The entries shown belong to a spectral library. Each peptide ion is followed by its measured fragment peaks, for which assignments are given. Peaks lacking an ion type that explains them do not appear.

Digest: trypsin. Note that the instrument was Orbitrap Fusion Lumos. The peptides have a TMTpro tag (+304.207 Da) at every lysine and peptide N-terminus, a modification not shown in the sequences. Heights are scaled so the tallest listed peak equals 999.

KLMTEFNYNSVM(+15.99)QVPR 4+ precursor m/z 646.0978
120.080 Th, 219 [imm(F)]
136.075 Th, 316 [imm(Y)]
255.144 Th, 68 [y2-NH3+]
262.118 Th, 38 [internal FN]
272.171 Th, 311 [y2+]
278.113 Th, 36 [internal NY]
305.214 Th, 95 [intact tag]
369.261 Th, 95 [b1++]
371.239 Th, 65 [y3+]
425.802 Th, 258 [b2++]
482.274 Th, 41 [y4-NH3+]
491.323 Th, 317 [b3++]
499.297 Th, 211 [y4+]
532.841 Th, 148 [b4-H2O++]
541.847 Th, 313 [b4++]
582.332 Th, 346 [y5-CH4SO+]
597.361 Th, 66 [b5-H2O++]
606.367 Th, 999 [b5++]
679.902 Th, 373 [b6++]
736.922 Th, 759 [b7++]
745.396 Th, 69 [y6+]
768.435 Th, 221 [y7-CH4SO+]
818.455 Th, 106 [b8++]
832.427 Th, 122 [y7+]
875.478 Th, 68 [b9++]
882.475 Th, 187 [y8-CH4SO+]
909.983 Th, 40 [b10-H2O++]
910.482 Th, 59 [b10-NH3++]
918.995 Th, 50 [b10++]
929.456 Th, 54 [y8-NH3+]
946.475 Th, 64 [y8+]
Chance of being right: 99%

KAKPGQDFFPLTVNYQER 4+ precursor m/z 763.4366
175.119 Th, 78 [y1+]
183.149 Th, 71 [internal PL-CO]
211.144 Th, 48 [internal PL]
294.181 Th, 39 [internal PLT-H2O]
304.161 Th, 22 [y2+]
305.214 Th, 66 [intact tag]
312.191 Th, 38 [internal PLT]
369.262 Th, 36 [b1++]
398.166 Th, 42 [internal PGQD]
414.290 Th, 105 [b3+++]
432.219 Th, 39 [y3+]
546.676 Th, 837 [b7+++]
560.292 Th, 95 [y9++]
595.283 Th, 87 [y4+]
595.698 Th, 558 [b8+++]
620.931 Th, 161 [b3++]
644.721 Th, 569 [b9+++]
677.071 Th, 54 [b10+++]
692.299 Th, 51 [y5-NH3+]
709.325 Th, 215 [y5+]
808.393 Th, 187 [y6+]
819.510 Th, 181 [b7++]
893.044 Th, 145 [b8++]
909.440 Th, 438 [y7+]
966.578 Th, 177 [b9++]
1022.524 Th, 213 [y8+]
1101.567 Th, 22 [y9-H2O+]
1102.554 Th, 53 [y9-NH3+]
1119.577 Th, 999 [y9+]
1240.852 Th, 20 [b3+]
1266.644 Th, 107 [y10+]
1413.712 Th, 152 [y11+]
1528.732 Th, 29 [y12+]
1529.744 Th, 33 [y12+ iso1]
1810.873 Th, 101 [y15+]
Chance of being right: 99%

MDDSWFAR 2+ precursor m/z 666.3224
175.119 Th, 675 [y1+]
229.129 Th, 149 [y2-NH3+]
246.154 Th, 138 [y2+]
305.214 Th, 219 [intact tag]
376.198 Th, 194 [y3-NH3+]
436.256 Th, 169 [b1+]
551.281 Th, 264 [b2+]
735.329 Th, 143 [b4-H2O+]
753.338 Th, 419 [b4+]
781.359 Th, 999 [y6+]
879.356 Th, 147 [y7-NH3+]
896.392 Th, 192 [y7+]
911.423 Th, 237 [a5+]
939.418 Th, 272 [b5+]
Chance of being right: 98%

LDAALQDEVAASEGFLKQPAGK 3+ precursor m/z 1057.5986
305.214 Th, 208 [intact tag]
418.298 Th, 283 [b1+]
451.318 Th, 141 [y1+]
508.340 Th, 231 [y2+]
533.324 Th, 459 [b2+]
579.377 Th, 71 [y3+]
604.358 Th, 105 [b3+]
618.897 Th, 95 [y6++]
675.394 Th, 370 [b4+]
676.431 Th, 999 [y4+]
777.485 Th, 161 [y9++]
787.461 Th, 157 [y5-NH3+]
788.480 Th, 241 [b5+]
804.487 Th, 168 [y5+]
842.001 Th, 131 [y10++]
916.539 Th, 92 [b6+]
921.038 Th, 84 [y12++]
1031.565 Th, 196 [b7+]
1051.925 Th, 230 [precursor-NH3+++]
1160.608 Th, 259 [b8+]
1184.157 Th, 242 [b17++]
1236.796 Th, 108 [y6+]
1237.800 Th, 108 [y6+ iso1]
1248.183 Th, 182 [b18++]
1259.679 Th, 246 [b9+]
1330.713 Th, 183 [b10+]
1401.747 Th, 117 [b11+]
Chance of being right: 99%

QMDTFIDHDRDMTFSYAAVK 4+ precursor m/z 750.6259
120.080 Th, 154 [imm(F)]
136.075 Th, 440 [imm(Y)]
223.107 Th, 37 [internal SY-CO]
235.106 Th, 46 [internal FS]
251.100 Th, 28 [internal SY]
275.695 Th, 35 [y2++]
305.212 Th, 69 [intact tag]
433.273 Th, 101 [b1+]
451.319 Th, 999 [y1+]
550.387 Th, 522 [y2+]
560.261 Th, 51 [b11+++]
560.595 Th, 77 [b11+++ iso1]
564.310 Th, 45 [b2+]
621.423 Th, 446 [y3+]
679.338 Th, 200 [b3+]
692.461 Th, 267 [y4+]
715.661 Th, 94 [b15+++]
715.994 Th, 206 [b15+++ iso1]
780.386 Th, 114 [b4+]
839.890 Th, 66 [b11++]
905.403 Th, 51 [b12++]
905.904 Th, 78 [b12++ iso1]
927.457 Th, 117 [b5+]
946.923 Th, 82 [b13-H2O++]
947.430 Th, 156 [b13-NH3++]
955.926 Th, 75 [b13++]
1063.984 Th, 97 [b15-H2O++]
1064.483 Th, 389 [b15-NH3++]
1072.989 Th, 116 [b15++]
1073.487 Th, 270 [b15++ iso1]
Chance of being right: 99%

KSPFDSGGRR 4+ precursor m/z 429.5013
175.119 Th, 265 [y1+]
257.646 Th, 35 [y5-H2O++]
258.138 Th, 73 [y5-NH3++]
266.651 Th, 999 [y5++]
305.214 Th, 117 [intact tag]
369.262 Th, 263 [b1++]
371.215 Th, 44 [y3-NH3+]
403.773 Th, 118 [b2-H2O++]
412.777 Th, 538 [b2++]
446.225 Th, 93 [y8++]
515.267 Th, 146 [y5-NH3+]
532.295 Th, 228 [y5+]
592.351 Th, 197 [b5++]
630.295 Th, 121 [y6-NH3+]
647.322 Th, 80 [y6+]
777.367 Th, 40 [y7-NH3+]
874.413 Th, 121 [y8-NH3+]
891.443 Th, 53 [y8+]
961.448 Th, 105 [y9-NH3+]
978.476 Th, 46 [y9+]
Chance of being right: 99%